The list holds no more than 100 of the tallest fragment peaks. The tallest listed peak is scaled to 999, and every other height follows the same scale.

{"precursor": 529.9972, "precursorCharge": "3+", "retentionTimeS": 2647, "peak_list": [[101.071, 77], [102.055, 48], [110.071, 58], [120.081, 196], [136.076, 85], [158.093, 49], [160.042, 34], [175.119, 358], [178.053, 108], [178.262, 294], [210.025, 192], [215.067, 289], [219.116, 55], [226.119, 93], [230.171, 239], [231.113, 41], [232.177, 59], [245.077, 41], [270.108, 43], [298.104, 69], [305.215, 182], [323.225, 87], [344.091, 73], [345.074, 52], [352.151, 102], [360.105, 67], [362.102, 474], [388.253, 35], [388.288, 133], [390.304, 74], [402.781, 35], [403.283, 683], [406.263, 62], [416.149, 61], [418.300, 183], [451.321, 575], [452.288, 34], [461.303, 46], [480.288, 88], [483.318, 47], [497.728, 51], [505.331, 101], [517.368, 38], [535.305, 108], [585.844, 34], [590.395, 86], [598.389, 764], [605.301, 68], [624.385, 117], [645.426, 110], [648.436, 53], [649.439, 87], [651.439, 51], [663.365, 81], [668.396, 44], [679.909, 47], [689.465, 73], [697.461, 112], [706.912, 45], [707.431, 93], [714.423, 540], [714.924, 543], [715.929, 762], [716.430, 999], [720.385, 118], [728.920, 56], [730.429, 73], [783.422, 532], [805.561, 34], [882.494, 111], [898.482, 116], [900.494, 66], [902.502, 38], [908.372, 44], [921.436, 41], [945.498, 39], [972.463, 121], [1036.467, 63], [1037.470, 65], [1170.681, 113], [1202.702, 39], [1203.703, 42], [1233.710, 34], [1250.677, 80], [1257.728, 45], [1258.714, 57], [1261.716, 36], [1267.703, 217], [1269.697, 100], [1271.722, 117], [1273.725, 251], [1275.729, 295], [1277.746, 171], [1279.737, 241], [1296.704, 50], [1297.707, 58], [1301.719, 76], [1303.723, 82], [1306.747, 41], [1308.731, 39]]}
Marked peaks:
- 136.076: imm(Y)
- 158.093: y1-NH3
- 175.119: y1
- 305.215: intact tag
- 390.304: a1
- 403.283: y4++
- 418.300: b1
- 505.331: b2
- 585.844: y7++
- 590.395: y2-NH3
- 668.396: b3
- 689.465: y3-NH3
- 707.431: b7++
- 783.422: b4
- 805.561: y4
- 882.494: b5
- 1170.681: y7
First choice: [TMTpro]-ISYDVVK[TMTpro]R
Conf.: confident, 99%
Competing matches: none
Modifications: a TMTpro tag on the N-terminus and a TMTpro tag on K7 | Elemental formula: C60[13C]14H124N14[15N]4O19 | Bonds covered: 6 of 7 | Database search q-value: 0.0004 | Observed mass: 1586.970 Da

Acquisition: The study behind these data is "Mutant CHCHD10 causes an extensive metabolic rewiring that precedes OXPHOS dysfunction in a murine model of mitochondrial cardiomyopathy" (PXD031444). The sample analysed here came from Mus musculus. enzyme=trypsin. Instrument used: Orbitrap Fusion Lumos. Fragmentation used: HCD.